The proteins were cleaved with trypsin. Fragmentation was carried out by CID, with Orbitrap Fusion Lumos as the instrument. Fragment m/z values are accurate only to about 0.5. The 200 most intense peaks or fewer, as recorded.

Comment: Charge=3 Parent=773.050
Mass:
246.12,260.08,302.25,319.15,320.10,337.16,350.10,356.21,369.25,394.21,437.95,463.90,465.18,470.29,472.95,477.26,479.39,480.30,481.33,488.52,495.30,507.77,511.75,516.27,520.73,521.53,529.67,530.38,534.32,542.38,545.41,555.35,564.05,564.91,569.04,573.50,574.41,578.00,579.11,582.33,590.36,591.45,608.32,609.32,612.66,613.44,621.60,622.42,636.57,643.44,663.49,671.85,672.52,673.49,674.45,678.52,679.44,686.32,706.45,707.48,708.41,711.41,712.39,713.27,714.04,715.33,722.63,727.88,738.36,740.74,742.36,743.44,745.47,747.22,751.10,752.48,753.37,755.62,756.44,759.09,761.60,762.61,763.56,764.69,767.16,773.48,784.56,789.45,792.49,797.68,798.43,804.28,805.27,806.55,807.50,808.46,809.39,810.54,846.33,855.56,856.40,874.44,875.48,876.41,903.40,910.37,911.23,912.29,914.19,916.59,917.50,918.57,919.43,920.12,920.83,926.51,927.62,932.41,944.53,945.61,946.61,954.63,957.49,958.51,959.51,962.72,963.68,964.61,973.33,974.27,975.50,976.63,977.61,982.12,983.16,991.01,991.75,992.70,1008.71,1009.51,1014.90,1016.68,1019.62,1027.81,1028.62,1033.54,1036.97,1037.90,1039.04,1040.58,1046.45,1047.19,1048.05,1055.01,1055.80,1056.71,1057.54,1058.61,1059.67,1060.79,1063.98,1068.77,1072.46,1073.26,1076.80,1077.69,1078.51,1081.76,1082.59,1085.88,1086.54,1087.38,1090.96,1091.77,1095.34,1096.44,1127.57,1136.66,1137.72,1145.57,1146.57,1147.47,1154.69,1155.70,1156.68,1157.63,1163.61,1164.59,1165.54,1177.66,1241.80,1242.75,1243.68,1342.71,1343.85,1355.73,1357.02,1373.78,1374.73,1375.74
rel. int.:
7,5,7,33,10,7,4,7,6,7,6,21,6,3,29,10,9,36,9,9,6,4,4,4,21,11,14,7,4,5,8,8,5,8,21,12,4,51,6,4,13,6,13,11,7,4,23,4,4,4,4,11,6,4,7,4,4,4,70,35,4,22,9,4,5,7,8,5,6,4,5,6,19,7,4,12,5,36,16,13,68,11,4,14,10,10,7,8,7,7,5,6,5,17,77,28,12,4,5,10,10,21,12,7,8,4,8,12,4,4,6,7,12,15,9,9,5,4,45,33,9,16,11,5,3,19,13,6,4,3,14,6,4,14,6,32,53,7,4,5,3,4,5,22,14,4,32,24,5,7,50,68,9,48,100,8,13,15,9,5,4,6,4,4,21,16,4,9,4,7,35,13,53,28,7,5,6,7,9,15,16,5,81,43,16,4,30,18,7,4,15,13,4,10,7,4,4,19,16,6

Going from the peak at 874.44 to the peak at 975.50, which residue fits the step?
Between the peaks lies a gap of 101.06, matching threonine (T), for which the residue mass is 101.05.

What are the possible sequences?
HAQGTICYTTSPIHTPESFVK (very strong, 99%)

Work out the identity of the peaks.
b3 337.16
b4 394.21
y8^2 472.95
b5-H2O 477.26
y4 480.30
y4+i 481.33
b9^2 488.52
b5 495.30
b11-H2O^2 573.50
y10^2 578.00
b6-H2O 590.36
y11^2 621.60
y12^2 671.85
y6 706.45
y6+i 707.48
b7 711.41
b7+i 712.39
prec-H2O^3 767.16
y7-H2O 789.45
b15^2 806.55
y7 807.50
y7+i 808.46
b8-H2O 856.40
b8 874.44
b8+i 875.48
y16^2 912.29
b17^2 919.43
y8-H2O 926.51
y8-H2O+i 927.62
y8 944.53
y8+i 945.61
b9-H2O 957.49
y17^2 962.72
b9 975.50
b9+i 976.63
y18^2 991.01
b19^2 1036.97
y19^2 1055.01
y9 1057.54
y20^2 1090.96
b11-H2O 1145.57
y10 1154.69
y10+i 1155.70
b11 1163.61
b11+i 1164.59
y11 1241.80
y11+i 1242.75
y12 1342.71
y12+i 1343.85
b13 1373.78
b13+i 1374.73

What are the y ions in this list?
y4, y6, y7, y8, y9, y10, y11, y12, y16, y17, y18, y19 and y20.